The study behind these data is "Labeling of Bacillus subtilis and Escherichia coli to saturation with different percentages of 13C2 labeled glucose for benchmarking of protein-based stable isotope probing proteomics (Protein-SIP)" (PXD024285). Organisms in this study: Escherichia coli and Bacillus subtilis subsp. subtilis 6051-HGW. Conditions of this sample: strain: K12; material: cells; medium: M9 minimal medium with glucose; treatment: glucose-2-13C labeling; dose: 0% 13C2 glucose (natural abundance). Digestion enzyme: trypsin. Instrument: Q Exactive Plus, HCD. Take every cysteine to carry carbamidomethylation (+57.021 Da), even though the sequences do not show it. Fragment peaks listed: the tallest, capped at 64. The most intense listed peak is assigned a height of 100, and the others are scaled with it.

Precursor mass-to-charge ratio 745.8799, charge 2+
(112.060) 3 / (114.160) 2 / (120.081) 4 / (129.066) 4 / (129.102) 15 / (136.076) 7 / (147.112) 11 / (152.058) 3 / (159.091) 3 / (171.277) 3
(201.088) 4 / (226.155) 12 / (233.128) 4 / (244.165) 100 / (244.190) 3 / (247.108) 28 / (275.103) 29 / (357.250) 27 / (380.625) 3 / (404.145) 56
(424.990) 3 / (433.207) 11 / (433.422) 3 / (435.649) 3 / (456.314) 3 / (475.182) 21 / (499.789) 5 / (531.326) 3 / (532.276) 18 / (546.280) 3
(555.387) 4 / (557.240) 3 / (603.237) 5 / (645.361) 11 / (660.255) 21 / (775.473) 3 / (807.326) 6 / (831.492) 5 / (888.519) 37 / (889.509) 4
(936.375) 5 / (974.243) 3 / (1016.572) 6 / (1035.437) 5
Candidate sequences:
1) (-17.03)-QYEAQGFEVVIPK (0.99)
PTMs: cyclisation to pyroglutamate on the N-terminus
Monoisotopic mass: 1489.7453 Da
Precursor error: -0.0 ppm
Explained intensity: 83%
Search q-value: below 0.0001
Protein: Thiosulfate-binding protein (cysP, P16700)
Order not fixed by the main ion series: Q1-Y2
Annotation:
mz,ion
244.17,y2
404.15,b3
888.52,y8
275.10,b2
247.11,a2
357.25,y3
660.26,b6
475.18,b4
129.10,y1-H2O
226.16,y2-H2O
147.11,y1
433.21,int(GFEV)
136.08,immonium Y
1016.57,y9
807.33,b7
936.38,b8
831.49,y7
499.79,y9-H2O++
603.24,b5
1035.44,b9
201.09,int(EA)
120.08,immonium F
555.39,y5
456.31,y4